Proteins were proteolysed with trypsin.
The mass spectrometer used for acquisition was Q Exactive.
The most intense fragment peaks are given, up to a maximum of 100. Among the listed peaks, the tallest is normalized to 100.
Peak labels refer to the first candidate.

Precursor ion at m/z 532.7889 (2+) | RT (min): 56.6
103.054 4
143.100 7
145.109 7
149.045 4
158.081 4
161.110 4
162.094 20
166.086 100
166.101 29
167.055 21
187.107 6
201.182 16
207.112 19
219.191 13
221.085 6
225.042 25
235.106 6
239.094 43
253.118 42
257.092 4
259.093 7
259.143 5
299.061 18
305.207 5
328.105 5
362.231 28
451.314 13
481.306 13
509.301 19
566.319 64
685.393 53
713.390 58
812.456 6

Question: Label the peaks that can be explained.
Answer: 166.086: y1 +F, 253.118: y2 +S, 362.231: b1 +(+304.21)-G, 509.301: b2 +F, 566.319: b3 +G, 713.390: b4 +F, 812.456: b5 +V, 235.106: y2-H2O, 481.306: a2, 685.393: a4, 187.107: VS internal

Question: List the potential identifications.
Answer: {"(+304.21)-GFGFVSF": 0.99}

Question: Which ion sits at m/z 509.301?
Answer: m/z 509.301 is due to b2, that is, the first 2 residues (GF), charge 1+.

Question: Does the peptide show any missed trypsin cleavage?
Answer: No site was missed.

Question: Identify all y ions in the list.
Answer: y1 and y2.